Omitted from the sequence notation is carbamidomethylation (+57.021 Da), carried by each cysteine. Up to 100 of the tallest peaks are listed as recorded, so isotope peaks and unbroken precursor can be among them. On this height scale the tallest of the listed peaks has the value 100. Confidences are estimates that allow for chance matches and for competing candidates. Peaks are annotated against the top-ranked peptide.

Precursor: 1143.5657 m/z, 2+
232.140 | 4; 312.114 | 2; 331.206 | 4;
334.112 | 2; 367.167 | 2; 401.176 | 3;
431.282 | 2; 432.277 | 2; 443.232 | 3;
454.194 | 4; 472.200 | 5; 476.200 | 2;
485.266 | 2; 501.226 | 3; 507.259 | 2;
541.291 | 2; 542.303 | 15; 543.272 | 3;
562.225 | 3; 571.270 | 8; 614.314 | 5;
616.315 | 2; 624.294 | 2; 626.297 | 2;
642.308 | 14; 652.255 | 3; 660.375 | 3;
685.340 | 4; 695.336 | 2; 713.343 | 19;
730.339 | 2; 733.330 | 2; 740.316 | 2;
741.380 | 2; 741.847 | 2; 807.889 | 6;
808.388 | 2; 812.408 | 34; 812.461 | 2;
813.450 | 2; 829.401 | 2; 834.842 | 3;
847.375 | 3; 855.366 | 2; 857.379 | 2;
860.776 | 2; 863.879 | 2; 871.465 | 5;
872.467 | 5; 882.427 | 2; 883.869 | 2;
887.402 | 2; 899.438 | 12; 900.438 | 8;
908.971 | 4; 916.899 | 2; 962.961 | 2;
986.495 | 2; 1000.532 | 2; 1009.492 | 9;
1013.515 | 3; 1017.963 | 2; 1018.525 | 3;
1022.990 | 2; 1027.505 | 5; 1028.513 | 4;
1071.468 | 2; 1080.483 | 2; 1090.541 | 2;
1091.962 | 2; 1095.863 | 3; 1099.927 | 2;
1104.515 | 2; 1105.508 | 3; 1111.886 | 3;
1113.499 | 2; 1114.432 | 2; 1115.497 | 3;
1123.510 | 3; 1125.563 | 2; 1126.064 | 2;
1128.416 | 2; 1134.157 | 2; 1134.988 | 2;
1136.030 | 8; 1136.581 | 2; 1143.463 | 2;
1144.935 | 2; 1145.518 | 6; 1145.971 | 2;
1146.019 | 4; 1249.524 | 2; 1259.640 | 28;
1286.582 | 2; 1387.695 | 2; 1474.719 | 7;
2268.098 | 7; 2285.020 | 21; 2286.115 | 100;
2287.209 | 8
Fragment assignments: {"232.140": "y2", "312.114": "b3-H2O", "331.206": "y3", "454.194": "b5-H2O", "472.200": "b5", "543.272": "a6", "571.270": "b6", "614.314": "a7", "624.294": "b7-H2O", "642.308": "b7", "685.340": "y14-H2O++", "695.336": "b8-H2O", "713.343": "b8", "812.408": "b9", "871.465": "y9", "872.467": "y9 isotope", "899.438": "b10", "900.438": "b10 isotope", "1000.532": "y10-H2O", "1009.492": "b11-H2O", "1018.525": "y10", "1027.505": "b11", "1028.513": "b11 isotope", "1259.640": "y13", "1387.695": "y14", "1474.719": "y15", "2286.115": "parent"}
Sequence: EAEAAVAAVSQPSGFPDSAAVVGR
Estimated confidence: 90%
Alternative assignments: n/a
Calculated mass: 2285.1288 Da
Precursor mass error: -5.2 ppm
Intensity explained: 58%
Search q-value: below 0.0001
Protein match: Dystroglycan 1 (LOC113065114, A0A6P6M791)
Position in protein: 69-92
Residues the ladder does not order: E1-A5, P12-G14, P16-V21, G23-R24

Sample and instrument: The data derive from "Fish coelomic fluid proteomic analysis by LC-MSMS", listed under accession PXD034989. Digestion protease: trypsin. MS instrument: timsTOF Pro.